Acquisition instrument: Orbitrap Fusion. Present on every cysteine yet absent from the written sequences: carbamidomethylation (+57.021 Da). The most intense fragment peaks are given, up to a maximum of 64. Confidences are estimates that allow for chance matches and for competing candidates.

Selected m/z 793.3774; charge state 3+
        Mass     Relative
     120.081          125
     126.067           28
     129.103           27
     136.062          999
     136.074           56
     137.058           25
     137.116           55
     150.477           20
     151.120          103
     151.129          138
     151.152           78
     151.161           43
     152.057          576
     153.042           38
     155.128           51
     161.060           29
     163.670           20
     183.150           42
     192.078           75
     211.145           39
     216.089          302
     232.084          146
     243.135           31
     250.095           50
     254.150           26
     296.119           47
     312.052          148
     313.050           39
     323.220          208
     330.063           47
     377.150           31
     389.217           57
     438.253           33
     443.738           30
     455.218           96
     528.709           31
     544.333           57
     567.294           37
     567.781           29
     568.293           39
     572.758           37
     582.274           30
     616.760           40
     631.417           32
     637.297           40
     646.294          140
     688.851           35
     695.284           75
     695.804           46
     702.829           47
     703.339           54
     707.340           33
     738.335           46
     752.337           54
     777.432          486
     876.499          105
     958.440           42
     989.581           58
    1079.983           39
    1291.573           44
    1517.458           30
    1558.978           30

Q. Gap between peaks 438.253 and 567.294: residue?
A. Measured gap 129.041 versus residue mass 129.043: a match to glutamate (E).

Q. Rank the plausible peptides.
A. SR[Label:13C(6)15N(4)]GPK[Label:13C(6)15N(2)]S[Phospho]DDDGFEIVPIEDPAK[Label:13C(6)15N(2)]
ID confidence: probable
Could also be: S[Phospho]R[Label:13C(6)15N(4)]GPK[Label:13C(6)15N(2)]SDDDGFEIVPIEDPAK[Label:13C(6)15N(2)] (unlikely)

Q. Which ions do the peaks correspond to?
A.
ion	m/z
y1	155.128
y3	323.220
y4	438.253
y5	567.294
y7	777.432
y7 2+	389.217
y8	876.499
y9	989.581
b2	254.150
b5	544.333
b9 2+	528.709
b12 2+	695.284
y1-H2O	137.116
b9-H3PO4	958.440
b12-H3PO4	1291.573
b12-H3PO4 2+	646.294
b13-H3PO4 2+	702.829
internal PIED	455.218
immonium F	120.081
b13-H3PO4 2+ 13C	703.339

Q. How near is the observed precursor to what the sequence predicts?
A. The calculated value is m/z 793.3756, and the resulting error is +2.3 ppm.

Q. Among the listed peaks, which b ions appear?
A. b2, b5, b9 and b12.

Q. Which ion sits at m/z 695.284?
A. Ion b12 2+ is the peak at m/z 695.284: the first 12 residues (SRGPKSDDDGFE), charge 2+.